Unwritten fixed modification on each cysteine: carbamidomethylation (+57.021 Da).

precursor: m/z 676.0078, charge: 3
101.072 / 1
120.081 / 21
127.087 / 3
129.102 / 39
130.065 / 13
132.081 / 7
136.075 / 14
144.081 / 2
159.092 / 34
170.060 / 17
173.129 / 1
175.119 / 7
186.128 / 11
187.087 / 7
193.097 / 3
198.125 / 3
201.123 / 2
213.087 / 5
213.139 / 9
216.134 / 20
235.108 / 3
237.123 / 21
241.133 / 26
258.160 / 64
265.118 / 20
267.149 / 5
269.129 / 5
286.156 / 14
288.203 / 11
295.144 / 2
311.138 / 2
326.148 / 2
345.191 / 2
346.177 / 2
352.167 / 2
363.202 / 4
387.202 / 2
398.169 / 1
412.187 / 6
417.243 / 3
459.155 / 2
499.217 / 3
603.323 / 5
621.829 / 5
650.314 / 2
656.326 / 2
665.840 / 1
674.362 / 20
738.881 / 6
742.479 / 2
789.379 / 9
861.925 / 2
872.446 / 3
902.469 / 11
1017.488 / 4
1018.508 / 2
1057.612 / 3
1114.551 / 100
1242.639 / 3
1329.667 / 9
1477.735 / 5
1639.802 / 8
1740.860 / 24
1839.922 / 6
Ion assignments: 175.119 y1, 288.203 y2, 417.243 y3, 603.323 y4, 674.362 y5, 789.379 y6, 902.469 y7, 1017.488 y8, 1114.551 y9, 1242.639 y10, 621.829 y10^2+, 1329.667 y11, 738.881 y12^2+, 1639.802 y13, 1740.860 y14, 1839.922 y15, 286.156 b2, 387.202 b3, 656.326 y11-H2O^2+, 861.925 y14-H2O^2+, 258.160 a2, 173.129 internal-VT-CO, 198.125 internal-SK-H2O, 201.123 internal-VT, 213.087 internal-PD, 216.134 internal-SK, 235.108 internal-FS, 237.123 internal-TY-CO, 265.118 internal-TY, 311.138 internal-YF, 345.191 internal-FSK-H2O, 363.202 internal-FSK, 398.169 internal-YFS, 412.187 internal-TYF, 499.217 internal-TYFS, 120.081 immonium F, 136.075 immonium Y, 159.092 immonium W
Peptide matches:
1) WVTYFSKPDIDAWELR - 0.50
2) WVTYFSKPDLDAWELR - 0.50
The sequence fits with Ile and with Leu.
Precursor neutral mass: 2025.002 Da

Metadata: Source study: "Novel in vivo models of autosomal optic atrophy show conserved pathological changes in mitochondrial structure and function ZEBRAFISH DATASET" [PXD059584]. Taxon: Danio rerio. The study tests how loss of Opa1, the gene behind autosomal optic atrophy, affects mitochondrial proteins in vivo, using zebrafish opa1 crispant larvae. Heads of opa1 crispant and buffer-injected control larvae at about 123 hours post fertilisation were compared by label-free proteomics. 25 larval heads lysed in LYSE buffer with beads and sonication; iST kit (PreOmics) digestion; C18 nano-LC (Ultimate 3000 RSLCnano) on Q Exactive, HCD; MaxQuant label-free quantification. Experimental condition: material: larval heads. Protein digestion was performed with trypsin. The peptides were measured on Q Exactive. Fragments with a clear isotope pattern were recalculated as singly charged ions.